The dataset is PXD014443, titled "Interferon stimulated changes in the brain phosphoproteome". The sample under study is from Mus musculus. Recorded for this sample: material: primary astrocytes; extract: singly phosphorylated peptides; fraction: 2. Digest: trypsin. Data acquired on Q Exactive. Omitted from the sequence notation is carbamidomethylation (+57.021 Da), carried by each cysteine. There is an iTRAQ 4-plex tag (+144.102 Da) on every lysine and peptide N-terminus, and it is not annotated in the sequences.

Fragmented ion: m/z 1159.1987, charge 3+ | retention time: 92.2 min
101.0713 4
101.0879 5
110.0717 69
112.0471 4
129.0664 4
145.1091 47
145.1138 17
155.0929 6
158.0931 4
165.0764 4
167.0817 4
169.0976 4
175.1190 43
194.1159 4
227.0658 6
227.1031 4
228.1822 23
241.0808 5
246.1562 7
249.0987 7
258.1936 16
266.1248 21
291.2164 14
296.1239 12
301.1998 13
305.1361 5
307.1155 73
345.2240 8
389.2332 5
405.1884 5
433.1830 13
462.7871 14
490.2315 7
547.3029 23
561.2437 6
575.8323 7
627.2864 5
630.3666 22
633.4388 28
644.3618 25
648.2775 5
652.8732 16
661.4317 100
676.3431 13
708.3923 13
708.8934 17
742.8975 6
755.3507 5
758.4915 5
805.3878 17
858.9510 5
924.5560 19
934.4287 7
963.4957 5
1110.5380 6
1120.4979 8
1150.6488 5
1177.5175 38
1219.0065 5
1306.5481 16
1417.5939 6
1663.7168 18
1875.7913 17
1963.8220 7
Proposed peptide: LMKPPS(+79.97)PEHQSPDTQQEGGEEEEAMVAR (firm, 99%)
Precursor error: +1.9 ppm; Residues the ladder does not order: P5-S11, P12-D13, T14-Q16, G19-E20, A24-M25
Ions assigned: b3 661.4317, imm. H 110.0717, cleaved tag 145.1091, y1 175.1190, y11 1177.5175, a3 633.4388, b9-H3PO4++ 644.3618, y5 547.3029, internal-HQ 266.1248, b6-H3PO4 924.5560, y15 1663.7168, b10-H3PO4++ isotope 708.8934, y17 1875.7913, y7 805.3878, b1 258.1936, y12 1306.5481, b6-H3PO4++ 462.7871, y6 676.3431, b10-H3PO4++ 708.3923, y3 345.2240, y10 1120.4979, y8 934.4287, y2 246.1562, b8-H3PO4++ 575.8323, y13-NH3 1417.5939, b4 758.4915, b8-H3PO4 1150.6488, b2 389.2332, y22-NH3++ 1219.0065, internal-PE 227.1031, imm. Q 101.0713, y1-NH3 158.0931